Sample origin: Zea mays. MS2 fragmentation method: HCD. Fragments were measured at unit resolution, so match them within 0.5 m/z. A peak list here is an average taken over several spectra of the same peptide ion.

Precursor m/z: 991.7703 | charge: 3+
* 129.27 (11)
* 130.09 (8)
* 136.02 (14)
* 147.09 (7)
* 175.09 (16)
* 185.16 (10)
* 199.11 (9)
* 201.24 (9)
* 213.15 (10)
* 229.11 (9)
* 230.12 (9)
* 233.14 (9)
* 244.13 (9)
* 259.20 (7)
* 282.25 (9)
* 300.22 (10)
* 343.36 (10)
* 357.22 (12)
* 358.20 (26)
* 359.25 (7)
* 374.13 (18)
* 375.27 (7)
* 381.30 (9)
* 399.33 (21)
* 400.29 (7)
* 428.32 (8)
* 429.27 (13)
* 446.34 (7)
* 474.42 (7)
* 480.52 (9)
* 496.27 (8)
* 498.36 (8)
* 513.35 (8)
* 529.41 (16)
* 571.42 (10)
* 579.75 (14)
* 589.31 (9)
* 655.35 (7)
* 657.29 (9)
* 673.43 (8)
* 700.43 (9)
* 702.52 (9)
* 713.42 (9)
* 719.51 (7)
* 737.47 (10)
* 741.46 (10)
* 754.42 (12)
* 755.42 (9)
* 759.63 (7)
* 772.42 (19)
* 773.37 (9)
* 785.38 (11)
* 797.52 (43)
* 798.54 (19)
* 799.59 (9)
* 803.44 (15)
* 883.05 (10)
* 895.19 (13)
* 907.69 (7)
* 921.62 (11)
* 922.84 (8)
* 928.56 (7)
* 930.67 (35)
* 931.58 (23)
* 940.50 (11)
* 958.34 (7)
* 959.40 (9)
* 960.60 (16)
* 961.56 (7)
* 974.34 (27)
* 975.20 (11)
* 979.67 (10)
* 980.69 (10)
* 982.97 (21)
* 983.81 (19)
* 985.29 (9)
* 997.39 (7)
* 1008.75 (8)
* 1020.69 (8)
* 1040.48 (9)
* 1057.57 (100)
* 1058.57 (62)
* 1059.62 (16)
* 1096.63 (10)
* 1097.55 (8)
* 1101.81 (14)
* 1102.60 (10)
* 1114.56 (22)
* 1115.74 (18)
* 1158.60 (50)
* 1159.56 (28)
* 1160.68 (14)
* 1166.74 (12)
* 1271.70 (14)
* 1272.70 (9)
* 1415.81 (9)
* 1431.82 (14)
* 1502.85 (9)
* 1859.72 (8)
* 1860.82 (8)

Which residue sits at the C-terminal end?
Arginine, symbol R.

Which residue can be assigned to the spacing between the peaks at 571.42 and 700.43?
A gap of 129.01 fits glutamate (E), residue mass 129.04.

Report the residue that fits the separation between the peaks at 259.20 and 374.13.
Between the peaks lies a gap of 114.93, matching aspartate (D), for which the residue mass is 115.03.

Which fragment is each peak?
y8 at 1057.57; y8 13C at 1058.57; y9 at 1158.60; y6 at 797.52; y15(2+) at 930.67; y9 13C at 1159.56; b11 at 1114.56; y6(2+) at 399.33; y6 13C at 798.54; b8 at 772.42; b11 13C at 1115.74; b4 at 374.13; y7 at 960.60; y8(2+) at 529.41; y1 at 175.09; y18(2+) at 1101.81; y11 at 1431.82; y10 at 1271.70; imm Y at 136.02; b8-H2O at 754.42; b4-NH3 at 357.22; b9-H2O at 940.50; y15-H2O(2+) at 921.62; y4 at 571.42; b11-H2O at 1096.63; y10 13C at 1272.70; y8-NH3 at 1040.48; y5 at 700.43; b18(2+) at 959.40; b8 13C at 773.37; y12 at 1502.85; y15 13C at 1860.82; y15 at 1859.72; y17(2+) at 1008.75; b7 at 673.43; b7-H2O at 655.35; b3 at 259.20; b9 at 958.34; b10-H2O at 997.39; y7 13C at 961.56

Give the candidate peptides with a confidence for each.
SGNDPDSVWGVPMEAC(cam)ITPYPEQMHR
Probability: 99%
Lower-ranked matches: none found